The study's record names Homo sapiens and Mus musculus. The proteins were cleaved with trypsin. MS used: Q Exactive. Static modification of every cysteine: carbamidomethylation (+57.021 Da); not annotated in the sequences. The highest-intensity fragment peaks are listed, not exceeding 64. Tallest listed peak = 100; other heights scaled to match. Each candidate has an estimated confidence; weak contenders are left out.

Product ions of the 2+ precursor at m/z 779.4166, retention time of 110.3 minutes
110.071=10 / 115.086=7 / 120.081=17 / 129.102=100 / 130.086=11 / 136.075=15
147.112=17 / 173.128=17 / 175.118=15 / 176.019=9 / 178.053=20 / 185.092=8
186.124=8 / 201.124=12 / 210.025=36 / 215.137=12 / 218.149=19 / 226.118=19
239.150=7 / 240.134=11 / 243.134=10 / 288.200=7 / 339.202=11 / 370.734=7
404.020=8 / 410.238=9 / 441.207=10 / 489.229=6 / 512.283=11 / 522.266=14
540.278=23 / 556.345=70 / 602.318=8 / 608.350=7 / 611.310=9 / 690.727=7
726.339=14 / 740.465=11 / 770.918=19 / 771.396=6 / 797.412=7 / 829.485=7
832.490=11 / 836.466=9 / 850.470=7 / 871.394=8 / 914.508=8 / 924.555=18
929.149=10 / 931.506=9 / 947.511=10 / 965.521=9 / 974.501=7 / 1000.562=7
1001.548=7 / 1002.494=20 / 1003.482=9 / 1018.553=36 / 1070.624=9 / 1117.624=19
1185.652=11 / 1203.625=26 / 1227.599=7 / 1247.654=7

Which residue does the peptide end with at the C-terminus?
K (lysine).

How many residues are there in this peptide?
It contains 15 residues.

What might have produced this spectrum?
- [Gln->pyro-Glu]-QSGGKVADYIPQLAK (0.99)

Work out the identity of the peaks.
129.102 [y1-18] | 556.345 [y5] | 1018.553 [y9] | 540.278 [b6] | 1002.494 [b10] | 218.149 [y2] | 1117.624 [y10] | 147.112 [y1] | 136.075 [Imm-Y] | 522.266 [b6-18] | 726.339 [b8] | 201.124 [y2-17] | 130.086 [y1-17] | 832.490 [y7] | 512.283 [a6] | 339.202 [internal-IPQ] | 947.511 [y8] | 441.207 [b5] | 611.310 [b7] | 410.238 [internal-PQLA] | 871.394 [b9-18] | 1227.599 [b12] | 489.229 [internal-DYIP]

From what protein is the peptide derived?
Glutaminase kidney isoform, mitochondrial (GLS, O94925, Homo sapiens), residues 241 to 255; the same sequence is also encoded elsewhere (other genes: 1).

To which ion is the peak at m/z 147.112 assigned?
The peak at m/z 147.112 comes from y1, that is, the last residue (K), charge 1+.